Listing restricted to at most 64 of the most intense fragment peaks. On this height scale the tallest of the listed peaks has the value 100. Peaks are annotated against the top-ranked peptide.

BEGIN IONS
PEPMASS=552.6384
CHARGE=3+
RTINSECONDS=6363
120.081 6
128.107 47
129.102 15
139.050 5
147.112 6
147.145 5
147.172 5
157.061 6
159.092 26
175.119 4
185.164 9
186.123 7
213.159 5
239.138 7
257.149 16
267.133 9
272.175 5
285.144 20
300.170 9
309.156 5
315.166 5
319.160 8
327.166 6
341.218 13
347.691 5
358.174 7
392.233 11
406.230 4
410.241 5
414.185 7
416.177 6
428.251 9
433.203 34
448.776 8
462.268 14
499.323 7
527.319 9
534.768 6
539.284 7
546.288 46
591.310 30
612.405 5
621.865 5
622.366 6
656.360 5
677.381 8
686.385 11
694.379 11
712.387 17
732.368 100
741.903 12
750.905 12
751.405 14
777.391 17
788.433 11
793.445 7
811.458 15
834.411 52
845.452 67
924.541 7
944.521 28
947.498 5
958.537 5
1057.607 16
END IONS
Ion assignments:
| m/z | ion |
|---|---|
| 147.112 | y1 |
| 319.160 | y3 |
| 433.203 | y4 |
| 546.288 | y5 |
| 732.368 | y6 |
| 845.452 | y7 |
| 944.521 | y8 |
| 1057.607 | y9 |
| 621.865 | y11++ |
| 686.385 | y12++ |
| 750.905 | y13++ |
| 285.144 | b2 |
| 414.185 | b3 |
| 712.387 | b6 |
| 811.458 | b7 |
| 406.230 | b7++ |
| 924.541 | b8 |
| 129.102 | y1-H2O |
| 416.177 | y4-NH3 |
| 358.174 | y6-NH3++ |
| 677.381 | y12-H2O++ |
| 741.903 | y13-H2O++ |
| 267.133 | b2-H2O |
| 694.379 | b6-H2O |
| 347.691 | b6-H2O++ |
| 793.445 | b7-H2O |
| 128.107 | a1 |
| 257.149 | a2 |
| 185.164 | internal LV-CO |
| 186.123 | internal GK |
| 213.159 | internal LV |
| 272.175 | internal IW-CO |
| 300.170 | internal IW |
| 315.166 | internal EGK |
| 428.251 | internal EGKL |
| 159.092 | imm W |
| 622.366 | y11++ isotope |
| 751.405 | y13++ isotope |
Best hit: [Acetyl]-IEEGKLVIWINGDK 75%; other 25%

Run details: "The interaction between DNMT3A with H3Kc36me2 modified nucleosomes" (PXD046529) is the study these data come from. Source species: Homo sapiens. Sample conditions: material: recombinant DNMT3A1 (1-427) in complex with H3Kc36me2 nucleosomes; treatment: EDC/sulfo-NHS cross-linking; extract: gel bands above DNMT3A1 1-427, tryptic digest. Digestion protease: trypsin. The instrument in this experiment was Orbitrap Fusion Lumos.